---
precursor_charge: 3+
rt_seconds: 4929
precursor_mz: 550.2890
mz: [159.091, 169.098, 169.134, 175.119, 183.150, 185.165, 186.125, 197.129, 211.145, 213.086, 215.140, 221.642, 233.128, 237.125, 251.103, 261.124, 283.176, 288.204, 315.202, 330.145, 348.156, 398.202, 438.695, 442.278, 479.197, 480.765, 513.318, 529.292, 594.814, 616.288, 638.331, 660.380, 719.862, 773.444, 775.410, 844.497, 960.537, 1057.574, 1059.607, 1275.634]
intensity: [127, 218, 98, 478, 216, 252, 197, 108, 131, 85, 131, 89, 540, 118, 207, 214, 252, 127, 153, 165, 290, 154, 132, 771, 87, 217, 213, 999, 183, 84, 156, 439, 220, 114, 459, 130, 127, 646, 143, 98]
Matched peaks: [(175.119, "y1"), (442.278, "y4"), (221.642, "y4(2+)"), (513.318, "y5"), (660.380, "y6"), (775.410, "y7"), (960.537, "y8"), (480.765, "y8(2+)"), (1057.574, "y9"), (529.292, "y9(2+)"), (594.814, "y10(2+)"), (1275.634, "y11"), (638.331, "y11(2+)"), (719.862, "y12(2+)"), (211.145, "b2"), (183.150, "a2"), (169.098, "int(AP)"), (169.134, "int(PV-CO)"), (197.129, "int(PV)"), (233.128, "int(PY-CO)"), (251.103, "int(YS)"), (261.124, "int(PY)"), (283.176, "int(PK[Carbamidomethyl])"), (330.145, "int(PYS-H2O)"), (348.156, "int(PYS)"), (398.202, "int(PK[Carbamidomethyl]D)"), (479.197, "int(PYSM)")]
Peptide matches: {"LPYSMPK[Carbamidomethyl]DFAPVAR": "90%"}
PTMs: carbamidomethylation on K7 | Calculated monoisotopic mass: 1647.8443 Da | Mass error: +0.5 ppm | Share of listed intensity explained: 81% | Backbone bonds with an ion: 10 of 13 | From protein: Extra-cytoplasmatic solute receptor (bug, Q1LFC4) | Location: 137-150 | Taxon: Cupriavidus metallidurans | Residues the ladder does not order: L1-P2, P11-A13

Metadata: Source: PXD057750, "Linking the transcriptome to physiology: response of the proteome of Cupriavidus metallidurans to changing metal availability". In terms of species, the sample is from Cupriavidus metallidurans CH34. Sample details: medium: Tris-buffered mineral salt medium with sodium gluconate. The peptides result from digestion with trypsin. Fragmentation was carried out by HCD, with Orbitrap Exploris 480 as the instrument.